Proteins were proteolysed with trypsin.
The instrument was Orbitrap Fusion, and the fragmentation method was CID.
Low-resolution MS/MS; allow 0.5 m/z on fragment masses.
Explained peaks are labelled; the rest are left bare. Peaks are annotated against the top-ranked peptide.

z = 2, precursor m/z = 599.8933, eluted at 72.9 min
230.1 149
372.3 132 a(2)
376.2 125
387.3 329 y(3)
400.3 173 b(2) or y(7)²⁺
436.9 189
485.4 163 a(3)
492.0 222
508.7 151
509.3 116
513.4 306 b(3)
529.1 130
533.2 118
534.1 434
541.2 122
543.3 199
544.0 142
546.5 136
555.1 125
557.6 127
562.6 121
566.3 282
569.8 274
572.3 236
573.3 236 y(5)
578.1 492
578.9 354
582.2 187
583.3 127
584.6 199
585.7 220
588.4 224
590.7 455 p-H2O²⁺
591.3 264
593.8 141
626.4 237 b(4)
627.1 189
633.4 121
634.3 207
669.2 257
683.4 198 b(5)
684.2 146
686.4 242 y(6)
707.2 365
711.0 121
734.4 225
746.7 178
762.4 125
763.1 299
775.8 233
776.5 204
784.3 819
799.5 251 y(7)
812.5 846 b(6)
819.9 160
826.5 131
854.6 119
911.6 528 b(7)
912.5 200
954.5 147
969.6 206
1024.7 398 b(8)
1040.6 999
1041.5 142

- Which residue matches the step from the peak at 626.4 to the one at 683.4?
  The gap is 57.0, which matches glycine (G), residue mass 57.0.

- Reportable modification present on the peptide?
  Yes, the following: a TMT 6/10/11-plex tag on the N-terminus.

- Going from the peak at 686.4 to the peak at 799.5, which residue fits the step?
  The peaks are 113.1 apart, matching leucine or isoleucine (L/I) with residue mass 113.1.

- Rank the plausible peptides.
  (+229.16)-GLLLGEVIR (99%)

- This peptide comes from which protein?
  Trigger factor (tig, P0A851), residues 348 to 356.

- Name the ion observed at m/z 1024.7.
  The ion observed at m/z 1024.7 is b(8). It represents the first 8 residues (GLLLGEVI), charge 1+.